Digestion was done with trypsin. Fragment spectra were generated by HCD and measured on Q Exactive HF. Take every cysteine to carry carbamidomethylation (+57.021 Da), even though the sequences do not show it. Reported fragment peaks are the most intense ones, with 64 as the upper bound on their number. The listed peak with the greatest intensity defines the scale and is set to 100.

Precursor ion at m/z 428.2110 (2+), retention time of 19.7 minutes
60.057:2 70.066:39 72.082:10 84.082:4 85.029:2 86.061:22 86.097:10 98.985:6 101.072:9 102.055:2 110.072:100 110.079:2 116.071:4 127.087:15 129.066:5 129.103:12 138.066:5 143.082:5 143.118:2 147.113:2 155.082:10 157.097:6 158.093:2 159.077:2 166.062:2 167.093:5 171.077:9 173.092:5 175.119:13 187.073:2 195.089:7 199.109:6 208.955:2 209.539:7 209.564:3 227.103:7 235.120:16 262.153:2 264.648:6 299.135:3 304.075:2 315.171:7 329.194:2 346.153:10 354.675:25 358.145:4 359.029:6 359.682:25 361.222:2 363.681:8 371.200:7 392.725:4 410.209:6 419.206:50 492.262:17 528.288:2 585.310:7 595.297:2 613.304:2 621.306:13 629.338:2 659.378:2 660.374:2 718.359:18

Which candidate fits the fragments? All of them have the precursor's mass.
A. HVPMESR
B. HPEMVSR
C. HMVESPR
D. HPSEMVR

B
Matched b and y ion counts: 4 for A, 8 for B, 3 for C and 5 for D.

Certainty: secure, 99%
Peak assignments:
ion	m/z
imm. P	70.066
imm. V	72.082
imm. E	102.055
imm. H	110.072
y1-NH3	158.093
y1	175.119
internal-PE-CO	199.109
internal-PE	227.103
b2	235.120
y2	262.153
b3-H2O	346.153
internal-PEM	358.145
y6++	359.682
y3	361.222
prec-H2O++	419.206
y4	492.262
y5	621.306
y6	718.359